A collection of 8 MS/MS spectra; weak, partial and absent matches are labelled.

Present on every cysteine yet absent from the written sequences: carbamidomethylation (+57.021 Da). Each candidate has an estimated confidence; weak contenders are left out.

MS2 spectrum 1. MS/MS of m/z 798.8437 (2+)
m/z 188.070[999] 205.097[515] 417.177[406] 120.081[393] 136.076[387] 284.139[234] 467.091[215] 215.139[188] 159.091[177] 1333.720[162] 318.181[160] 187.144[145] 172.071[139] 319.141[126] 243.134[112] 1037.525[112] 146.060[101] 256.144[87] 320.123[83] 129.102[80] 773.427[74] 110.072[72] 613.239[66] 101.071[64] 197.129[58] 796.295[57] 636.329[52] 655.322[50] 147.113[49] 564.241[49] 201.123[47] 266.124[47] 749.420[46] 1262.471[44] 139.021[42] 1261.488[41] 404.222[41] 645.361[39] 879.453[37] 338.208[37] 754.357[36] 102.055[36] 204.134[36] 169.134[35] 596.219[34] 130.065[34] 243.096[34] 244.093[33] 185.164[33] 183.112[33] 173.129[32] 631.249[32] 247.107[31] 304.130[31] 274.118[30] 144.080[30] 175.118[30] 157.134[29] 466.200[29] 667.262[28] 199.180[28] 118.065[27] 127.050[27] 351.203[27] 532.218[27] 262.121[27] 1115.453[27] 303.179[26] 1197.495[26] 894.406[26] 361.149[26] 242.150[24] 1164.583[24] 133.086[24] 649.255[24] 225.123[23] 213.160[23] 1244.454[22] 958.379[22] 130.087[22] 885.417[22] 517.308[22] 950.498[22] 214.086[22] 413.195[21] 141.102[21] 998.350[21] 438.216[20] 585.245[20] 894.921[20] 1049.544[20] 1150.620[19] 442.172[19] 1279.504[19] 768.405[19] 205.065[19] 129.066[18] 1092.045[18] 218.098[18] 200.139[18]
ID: GNFFM[Oxidation]GGSSGGYTIW (very high)
Modified residues: oxidation on M5; Chemical formula: C73H97N17O22S; Explained intensity: 31%; Cleavages seen: 7 of 14; Measured neutral mass: 1595.673 Da
Peak labels: 120.081 -> F immonium; 136.076 -> Y immonium; 159.091 -> W immonium; 172.071 -> b2+; 205.097 -> y1+; 318.181 -> y2+; 319.141 -> b3+; 438.216 -> a4+; 466.200 -> b4+; 585.245 -> a5+; 596.219 -> b5-NH3+; 613.239 -> b5+; 796.295 -> b8-H2O+; 958.379 -> b10+; 998.350 -> b11-NH3+; 1261.488 -> b13-H2O+; 1262.471 -> b13-NH3+; 1279.504 -> b13+

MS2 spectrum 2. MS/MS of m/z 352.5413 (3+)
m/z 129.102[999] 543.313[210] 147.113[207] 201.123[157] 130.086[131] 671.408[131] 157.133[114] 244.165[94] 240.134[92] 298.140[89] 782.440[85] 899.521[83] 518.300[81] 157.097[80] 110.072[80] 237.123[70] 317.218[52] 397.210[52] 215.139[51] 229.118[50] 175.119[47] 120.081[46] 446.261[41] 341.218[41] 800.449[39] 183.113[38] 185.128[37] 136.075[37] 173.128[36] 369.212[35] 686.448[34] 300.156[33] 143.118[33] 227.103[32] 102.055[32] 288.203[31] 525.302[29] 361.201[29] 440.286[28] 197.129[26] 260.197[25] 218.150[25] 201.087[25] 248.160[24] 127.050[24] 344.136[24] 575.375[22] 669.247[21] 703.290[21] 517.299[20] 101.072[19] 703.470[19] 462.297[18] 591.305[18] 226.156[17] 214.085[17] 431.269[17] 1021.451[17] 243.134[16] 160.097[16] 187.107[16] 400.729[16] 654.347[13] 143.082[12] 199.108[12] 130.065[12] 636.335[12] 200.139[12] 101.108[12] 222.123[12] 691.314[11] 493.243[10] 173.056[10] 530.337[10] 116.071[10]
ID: GVVEKPEAVK (high)
Modified residues: none; Chemical formula: C47H82N12O15; Explained intensity: 63%; Cleavages seen: 7 of 9; Measured neutral mass: 1054.602 Da
Peak labels: 101.108 -> K immonium; 102.055 -> E immonium; 129.102 -> a2+; 130.086 -> y1-NH3+; 147.113 -> y1+; 157.097 -> b2+; 199.108 -> internal PE-CO; 201.087 -> internal EA; 201.123 -> internal VE-CO; 226.156 -> internal KP; 227.103 -> internal PE; 229.118 -> internal VE; 298.140 -> internal PEA; 300.156 -> internal EAV; 317.218 -> y3+; 361.201 -> b7-H2O++; 397.210 -> b8-NH3++; 400.729 -> y7++; 446.261 -> y4+; 525.302 -> y5-H2O+; 543.313 -> y5+; 671.408 -> y6+; 782.440 -> y7-H2O+; 800.449 -> y7+; 899.521 -> y8+

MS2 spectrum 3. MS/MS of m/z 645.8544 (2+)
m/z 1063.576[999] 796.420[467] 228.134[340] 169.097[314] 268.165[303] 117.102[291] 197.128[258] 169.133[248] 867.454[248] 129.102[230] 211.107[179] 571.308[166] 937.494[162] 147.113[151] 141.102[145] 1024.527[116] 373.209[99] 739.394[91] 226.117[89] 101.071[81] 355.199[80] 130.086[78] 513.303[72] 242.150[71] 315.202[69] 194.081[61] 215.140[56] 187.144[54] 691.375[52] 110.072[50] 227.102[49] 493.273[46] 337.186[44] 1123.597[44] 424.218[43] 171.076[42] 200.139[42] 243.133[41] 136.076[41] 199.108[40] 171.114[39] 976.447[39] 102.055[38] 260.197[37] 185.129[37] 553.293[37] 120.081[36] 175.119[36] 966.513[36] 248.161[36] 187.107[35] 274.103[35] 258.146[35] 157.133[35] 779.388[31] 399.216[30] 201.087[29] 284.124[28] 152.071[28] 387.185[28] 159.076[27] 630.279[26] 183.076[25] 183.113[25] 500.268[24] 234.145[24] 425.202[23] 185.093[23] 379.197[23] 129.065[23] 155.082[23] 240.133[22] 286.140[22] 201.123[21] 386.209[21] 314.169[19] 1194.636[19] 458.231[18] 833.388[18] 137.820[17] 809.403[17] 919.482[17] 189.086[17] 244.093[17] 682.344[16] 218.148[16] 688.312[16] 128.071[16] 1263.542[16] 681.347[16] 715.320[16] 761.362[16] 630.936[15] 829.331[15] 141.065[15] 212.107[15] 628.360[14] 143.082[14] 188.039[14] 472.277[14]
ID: VQPVAPQPTPEK (very high)
Modified residues: none; Chemical formula: C58H95N15O18; Explained intensity: 66%; Cleavages seen: 7 of 11; Measured neutral mass: 1289.694 Da
Peak labels: 101.071 -> Q immonium; 102.055 -> E immonium; 129.102 -> y1-H2O+; 130.086 -> y1-NH3+; 141.102 -> internal AP-CO; 147.113 -> y1+; 169.097 -> internal AP; 169.133 -> internal PV-CO; 171.114 -> internal VA; 197.128 -> internal PV; 199.108 -> internal PT; 200.139 -> a2+; 211.107 -> b2-NH3+; 226.117 -> internal QP; 227.102 -> internal PE; 228.134 -> b2+; 258.146 -> y2-H2O+; 268.165 -> internal PVA; 355.199 -> y3-H2O+; 373.209 -> y3+; 424.218 -> internal PQPT; 425.202 -> internal PTPE; 493.273 -> internal PVAPQ; 553.293 -> y5-H2O+; 571.308 -> y5+; 682.344 -> y6-NH3+; 779.388 -> y7-NH3+; 796.420 -> y7+; 867.454 -> y8+; 966.513 -> y9+; 1063.576 -> y10+

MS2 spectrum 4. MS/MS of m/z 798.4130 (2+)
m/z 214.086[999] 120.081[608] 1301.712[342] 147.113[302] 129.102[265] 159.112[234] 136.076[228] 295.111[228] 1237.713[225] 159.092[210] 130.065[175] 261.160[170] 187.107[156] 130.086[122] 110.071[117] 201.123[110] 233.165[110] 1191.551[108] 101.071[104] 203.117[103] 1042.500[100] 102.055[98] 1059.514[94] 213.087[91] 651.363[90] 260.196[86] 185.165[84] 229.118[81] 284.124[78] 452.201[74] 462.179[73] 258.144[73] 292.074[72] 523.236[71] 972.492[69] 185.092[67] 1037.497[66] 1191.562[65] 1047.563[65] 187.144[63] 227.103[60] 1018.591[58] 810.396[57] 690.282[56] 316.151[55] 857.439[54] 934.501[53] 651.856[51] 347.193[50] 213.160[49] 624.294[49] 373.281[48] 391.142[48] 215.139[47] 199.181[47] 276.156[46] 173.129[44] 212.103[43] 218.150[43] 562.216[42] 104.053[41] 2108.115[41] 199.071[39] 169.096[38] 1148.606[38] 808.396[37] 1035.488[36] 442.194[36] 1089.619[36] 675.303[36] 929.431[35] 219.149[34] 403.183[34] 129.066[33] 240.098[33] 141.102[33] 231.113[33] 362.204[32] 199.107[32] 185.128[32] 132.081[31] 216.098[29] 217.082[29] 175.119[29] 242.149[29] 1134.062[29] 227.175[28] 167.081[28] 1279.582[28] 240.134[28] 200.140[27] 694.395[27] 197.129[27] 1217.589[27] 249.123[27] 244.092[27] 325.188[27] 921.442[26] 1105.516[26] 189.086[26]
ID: FM[Oxidation]PDASAVM[Oxidation]QLLLK (high)
Modified residues: oxidation on M2 and oxidation on M9; Chemical formula: C71H118N16O21S2; Explained intensity: 32%; Cleavages seen: 5 of 13; Measured neutral mass: 1594.811 Da
Peak labels: 101.071 -> Q immonium; 104.053 -> M immonium; 120.081 -> F immonium; 129.102 -> y1-H2O+; 130.086 -> y1-NH3+; 147.113 -> y1+; 231.113 -> b2-CH4SO+; 240.134 -> internal SAV-H2O; 258.144 -> internal SAV; 260.196 -> y2+; 284.124 -> internal PDA; 295.111 -> b2+; 373.281 -> y3+; 442.194 -> internal PDASA; 651.363 -> y12++; 1018.591 -> y9+; 1237.713 -> y12-CH4SO+; 1301.712 -> y12+

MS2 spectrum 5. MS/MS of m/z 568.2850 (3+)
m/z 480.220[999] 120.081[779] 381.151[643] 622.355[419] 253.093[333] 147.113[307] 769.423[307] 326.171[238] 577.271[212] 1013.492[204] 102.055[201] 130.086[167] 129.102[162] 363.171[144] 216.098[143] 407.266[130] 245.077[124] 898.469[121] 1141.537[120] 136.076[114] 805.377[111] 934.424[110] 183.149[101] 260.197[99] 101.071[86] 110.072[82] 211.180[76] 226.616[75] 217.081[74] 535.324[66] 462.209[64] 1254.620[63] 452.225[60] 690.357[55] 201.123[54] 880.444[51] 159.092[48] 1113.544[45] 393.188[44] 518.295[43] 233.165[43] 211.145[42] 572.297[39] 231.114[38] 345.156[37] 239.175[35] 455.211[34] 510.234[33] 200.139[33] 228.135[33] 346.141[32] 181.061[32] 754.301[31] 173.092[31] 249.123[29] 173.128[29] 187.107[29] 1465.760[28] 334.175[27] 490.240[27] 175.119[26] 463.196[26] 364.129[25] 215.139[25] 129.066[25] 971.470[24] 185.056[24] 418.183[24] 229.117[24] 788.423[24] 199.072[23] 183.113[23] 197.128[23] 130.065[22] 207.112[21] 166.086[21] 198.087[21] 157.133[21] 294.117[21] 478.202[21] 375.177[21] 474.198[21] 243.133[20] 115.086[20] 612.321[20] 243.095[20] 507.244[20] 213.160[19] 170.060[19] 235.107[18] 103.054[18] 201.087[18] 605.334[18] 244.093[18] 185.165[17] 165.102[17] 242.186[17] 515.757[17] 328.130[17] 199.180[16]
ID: DHQVPLDEFSQFIK (very high)
Modified residues: none; Chemical formula: C78H115N19O24; Explained intensity: 78%; Cleavages seen: 12 of 13; Measured neutral mass: 1701.833 Da
Peak labels: 101.071 -> Q immonium; 102.055 -> E immonium; 110.072 -> H immonium; 120.081 -> F immonium; 129.102 -> y1-H2O+; 130.086 -> y1-NH3+; 147.113 -> y1+; 183.149 -> internal PL-CO; 197.128 -> internal VP; 198.087 -> internal SQ-H2O; 200.139 -> internal QV-CO; 201.123 -> internal LD-CO; 207.112 -> internal FS-CO; 211.145 -> internal PL; 216.098 -> internal SQ; 217.081 -> internal DE-CO; 228.135 -> internal QV; 229.117 -> internal LD; 235.107 -> internal FS; 242.186 -> y2-H2O+; 245.077 -> internal DE; 253.093 -> b2+; 260.197 -> y2+; 326.171 -> internal PLD; 381.151 -> b3+; 407.266 -> y3+; 452.225 -> a4+; 455.211 -> internal PLDE; 462.209 -> b4-H2O+; 463.196 -> b4-NH3+; 480.220 -> b4+; 510.234 -> internal FSQF; 518.295 -> y4-NH3+; 535.324 -> y4+; 577.271 -> b5+; 605.334 -> y5-NH3+; 612.321 -> y10++; 622.355 -> y5+; 690.357 -> b6+; 769.423 -> y6+; 805.377 -> b7+; 898.469 -> y7+; 934.424 -> b8+; 1013.492 -> y8+

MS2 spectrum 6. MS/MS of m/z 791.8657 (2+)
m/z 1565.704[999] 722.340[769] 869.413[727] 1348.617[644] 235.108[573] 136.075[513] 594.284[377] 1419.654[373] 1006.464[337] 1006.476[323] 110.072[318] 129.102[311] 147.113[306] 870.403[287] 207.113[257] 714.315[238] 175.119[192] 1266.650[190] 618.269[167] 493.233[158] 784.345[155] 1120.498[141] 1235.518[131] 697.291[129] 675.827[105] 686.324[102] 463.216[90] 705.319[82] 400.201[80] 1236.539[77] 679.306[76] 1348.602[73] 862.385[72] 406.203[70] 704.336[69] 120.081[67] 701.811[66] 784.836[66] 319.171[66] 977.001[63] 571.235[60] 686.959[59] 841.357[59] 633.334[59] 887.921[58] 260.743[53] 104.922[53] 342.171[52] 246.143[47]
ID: YALDNHFQTSSGSR (very high)
Modified residues: none; Chemical formula: C67H99N21O24; Explained intensity: 64%; Cleavages seen: 12 of 13; Measured neutral mass: 1581.717 Da
Peak labels: 110.072 -> H immonium; 120.081 -> F immonium; 136.075 -> Y immonium; 175.119 -> y1+; 207.113 -> a2+; 235.108 -> b2+; 319.171 -> y3+; 406.203 -> y4+; 463.216 -> b4+; 493.233 -> y5+; 594.284 -> y6+; 618.269 -> y11++; 686.324 -> a6+; 697.291 -> b6-NH3+; 701.811 -> y13-NH3++; 704.336 -> y7-H2O+; 705.319 -> y7-NH3+; 714.315 -> b6+; 722.340 -> y7+; 869.413 -> y8+; 1006.464 -> y9+; 1120.498 -> y10+; 1235.518 -> y11+; 1348.617 -> y12+; 1419.654 -> y13+

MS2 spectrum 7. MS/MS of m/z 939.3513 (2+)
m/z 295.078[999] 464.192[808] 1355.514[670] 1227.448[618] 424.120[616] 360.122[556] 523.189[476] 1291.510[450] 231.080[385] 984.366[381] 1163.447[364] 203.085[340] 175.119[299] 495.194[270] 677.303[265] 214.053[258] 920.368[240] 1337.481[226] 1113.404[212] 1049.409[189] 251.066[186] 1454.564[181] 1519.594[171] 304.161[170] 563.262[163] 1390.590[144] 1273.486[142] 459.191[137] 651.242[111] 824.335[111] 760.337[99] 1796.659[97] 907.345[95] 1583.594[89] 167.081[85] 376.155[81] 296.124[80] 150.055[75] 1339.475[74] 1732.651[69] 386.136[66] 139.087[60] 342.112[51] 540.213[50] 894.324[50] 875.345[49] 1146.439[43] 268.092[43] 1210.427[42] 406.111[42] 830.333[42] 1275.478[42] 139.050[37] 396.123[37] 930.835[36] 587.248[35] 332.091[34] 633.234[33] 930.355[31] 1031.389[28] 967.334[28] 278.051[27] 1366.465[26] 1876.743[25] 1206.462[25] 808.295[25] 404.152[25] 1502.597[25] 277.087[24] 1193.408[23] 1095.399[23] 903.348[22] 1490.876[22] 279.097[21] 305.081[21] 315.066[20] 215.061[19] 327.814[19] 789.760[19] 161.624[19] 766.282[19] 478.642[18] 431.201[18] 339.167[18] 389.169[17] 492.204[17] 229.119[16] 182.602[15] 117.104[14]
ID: MAM[Oxidation]SRCDVCDCEEAK (low)
Measured neutral mass: 1876.688 Da
Peak labels: 203.085 -> b2+; 930.355 -> parent-H2O++; 930.835 -> parent-NH3++

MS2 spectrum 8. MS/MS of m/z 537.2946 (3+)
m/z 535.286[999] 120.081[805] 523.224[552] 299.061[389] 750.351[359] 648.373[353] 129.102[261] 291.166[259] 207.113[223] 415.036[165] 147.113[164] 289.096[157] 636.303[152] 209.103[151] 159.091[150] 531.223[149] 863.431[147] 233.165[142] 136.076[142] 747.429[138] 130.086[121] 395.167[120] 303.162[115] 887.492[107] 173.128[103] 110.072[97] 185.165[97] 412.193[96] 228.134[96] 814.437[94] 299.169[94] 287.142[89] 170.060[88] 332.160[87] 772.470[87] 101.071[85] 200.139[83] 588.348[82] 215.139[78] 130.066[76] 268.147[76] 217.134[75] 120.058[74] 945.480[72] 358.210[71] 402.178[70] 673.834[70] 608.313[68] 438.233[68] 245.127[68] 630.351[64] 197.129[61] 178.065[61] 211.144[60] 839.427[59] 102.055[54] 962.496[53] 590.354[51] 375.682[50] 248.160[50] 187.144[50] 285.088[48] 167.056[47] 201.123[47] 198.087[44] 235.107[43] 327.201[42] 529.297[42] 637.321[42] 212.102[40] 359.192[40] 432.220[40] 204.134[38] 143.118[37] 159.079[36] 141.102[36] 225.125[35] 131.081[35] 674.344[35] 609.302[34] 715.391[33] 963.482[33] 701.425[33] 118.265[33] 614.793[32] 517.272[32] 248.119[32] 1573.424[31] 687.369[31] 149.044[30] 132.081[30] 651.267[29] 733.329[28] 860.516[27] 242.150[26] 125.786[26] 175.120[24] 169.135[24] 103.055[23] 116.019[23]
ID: HAGEQINLVIPFSGK (high)
Modified residues: none; Chemical formula: C73H116N20O21; Explained intensity: 61%; Cleavages seen: 12 of 14; Measured neutral mass: 1608.862 Da
Peak labels: 101.071 -> Q immonium; 102.055 -> E immonium; 110.072 -> H immonium; 120.081 -> F immonium; 129.102 -> y1-H2O+; 130.086 -> y1-NH3+; 147.113 -> y1+; 198.087 -> b4++; 200.139 -> internal IN-CO; 204.134 -> y2+; 207.113 -> internal FS-CO; 209.103 -> b2+; 211.144 -> internal IP; 217.134 -> internal PF-CO; 228.134 -> internal IN; 235.107 -> internal FS; 242.150 -> internal QI; 245.127 -> internal PF; 268.147 -> y5++; 291.166 -> y3+; 327.201 -> internal NLV; 332.160 -> internal PFS; 358.210 -> internal IPF; 375.682 -> b7++; 395.167 -> b4+; 432.220 -> b8++; 438.233 -> y4+; 517.272 -> y5-H2O+; 523.224 -> b5+; 529.297 -> b10-H2O++; 535.286 -> y5+; 608.313 -> a6+; 630.351 -> y6-H2O+; 636.303 -> b6+; 648.373 -> y6+; 733.329 -> b7-NH3+; 747.429 -> y7+; 750.351 -> b7+; 860.516 -> y8+; 863.431 -> b8+; 945.480 -> b9-NH3+; 962.496 -> b9+

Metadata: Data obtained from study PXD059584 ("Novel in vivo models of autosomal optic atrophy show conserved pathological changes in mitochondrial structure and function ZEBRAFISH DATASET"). This one is from Danio rerio. The proteins had been digested by trypsin. Note that the instrument was Q Exactive. Fragment peaks have been charge-reduced to 1+ wherever their charge could be determined.